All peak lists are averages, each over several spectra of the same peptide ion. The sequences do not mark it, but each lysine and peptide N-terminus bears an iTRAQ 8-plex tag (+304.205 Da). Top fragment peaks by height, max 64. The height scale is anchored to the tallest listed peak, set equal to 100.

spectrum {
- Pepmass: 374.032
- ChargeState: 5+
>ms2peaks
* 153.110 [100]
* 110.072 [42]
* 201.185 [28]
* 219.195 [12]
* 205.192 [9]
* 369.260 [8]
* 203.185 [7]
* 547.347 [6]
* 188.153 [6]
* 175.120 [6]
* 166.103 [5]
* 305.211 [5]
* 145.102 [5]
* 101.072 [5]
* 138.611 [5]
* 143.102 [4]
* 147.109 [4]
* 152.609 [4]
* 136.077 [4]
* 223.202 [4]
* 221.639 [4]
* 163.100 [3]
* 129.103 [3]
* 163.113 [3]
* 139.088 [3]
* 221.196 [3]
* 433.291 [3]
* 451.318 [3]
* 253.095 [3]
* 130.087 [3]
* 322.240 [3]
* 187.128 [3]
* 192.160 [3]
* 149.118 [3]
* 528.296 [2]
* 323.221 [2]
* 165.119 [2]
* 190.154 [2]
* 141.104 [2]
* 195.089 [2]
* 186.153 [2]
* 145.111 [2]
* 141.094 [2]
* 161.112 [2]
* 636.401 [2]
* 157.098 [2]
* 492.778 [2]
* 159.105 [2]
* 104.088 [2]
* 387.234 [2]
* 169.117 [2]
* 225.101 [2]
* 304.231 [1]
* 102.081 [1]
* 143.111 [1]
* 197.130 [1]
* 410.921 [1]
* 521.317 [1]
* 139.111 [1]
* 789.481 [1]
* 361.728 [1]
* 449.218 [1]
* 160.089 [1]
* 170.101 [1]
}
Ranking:
1) KQLDHGQK - 0.99
PTMs: only the fixed ones
Elemental formula: C61[13C]21H140N23[15N]3O22
Order not fixed by the main ion series: L3-D4, G6-Q7
Peak labels: imm(Q) (101.072) | imm(H) (110.072) | tag ion (305.211) | b1++ (369.260) | y4++ (387.234) | b5+++ (410.921) | b2++ (433.291) | y1+ (451.318) | y6-NH3++ (492.778) | b4++ (547.347) | y3+ (636.401)

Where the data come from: The origin of the sample is Escherichia coli. Ion dissociation was performed by HCD.